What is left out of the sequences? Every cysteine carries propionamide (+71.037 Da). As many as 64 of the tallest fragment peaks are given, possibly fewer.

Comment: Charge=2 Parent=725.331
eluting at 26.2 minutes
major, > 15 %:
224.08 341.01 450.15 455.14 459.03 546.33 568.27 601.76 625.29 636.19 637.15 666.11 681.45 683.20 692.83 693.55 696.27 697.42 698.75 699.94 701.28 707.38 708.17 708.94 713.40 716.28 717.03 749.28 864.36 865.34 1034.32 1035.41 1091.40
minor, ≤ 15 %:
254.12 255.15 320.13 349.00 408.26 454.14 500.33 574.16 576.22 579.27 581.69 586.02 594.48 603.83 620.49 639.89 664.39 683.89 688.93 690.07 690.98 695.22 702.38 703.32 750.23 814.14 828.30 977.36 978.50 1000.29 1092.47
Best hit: EASAGGLDLGECEK (confidence 99%)
Modifications: only the fixed ones; Intensity explained: 45%; Cleavages seen: 10 of 13; Source protein: CDKN1A interacting zinc finger protein 1 (Ciz1, Q8VEH2); Location: 464-477; Taxon: Mus musculus; Neutral mass: 1448.647 Da; Residues whose order the peaks leave open: E1-A2, C12-K14
Fragment assignments: [(716.28, "precursor-18(2+)"), (636.19, "y5"), (1091.40, "y10"), (864.36, "y7"), (625.29, "y12(2+)"), (683.20, "b8-18"), (450.15, "y3"), (749.28, "y6"), (546.33, "y10(2+)"), (1034.32, "y9"), (865.34, "y7 M+1"), (568.27, "b7-18"), (455.14, "b6-18"), (637.15, "y5 M+1"), (341.01, "b4-18"), (1035.41, "y9 M+1"), (701.28, "b8"), (579.27, "y4"), (581.69, "y11(2+)"), (1092.47, "y10 M+1"), (977.36, "y8"), (750.23, "y6 M+1"), (1000.29, "b11")]

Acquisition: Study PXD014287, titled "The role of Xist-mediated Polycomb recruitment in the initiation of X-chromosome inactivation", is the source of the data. Species sampled: Mus musculus. The study asks how Xist RNA repeat regions recruit Polycomb complexes during the start of X-chromosome loss of activity, using Xist-inducible mutants in male mouse embryonic stem cells. ChIRP-MS captured the proteins bound to full-length Xist and to Xist lacking the B and C repeats after doxycycline induction at day 3 of differentiation, with uninduced full-length cells as the negative control. Only one run, the ΔB+C induced sample, is deposited here. About 500 million differentiated ES cells were formaldehyde cross-linked, lysed and sonicated. Xist RNA was captured by ChIRP with biotinylated probes. Bound proteins were separated by bis-tris SDS-PAGE and analysed by LC-MS/MS on an LTQ Orbitrap Velos, searched with Byonic. Proteolysis was carried out with trypsin. Instrument of acquisition: LTQ Orbitrap Velos. Fragments were measured at unit resolution, so match them within 0.5 m/z.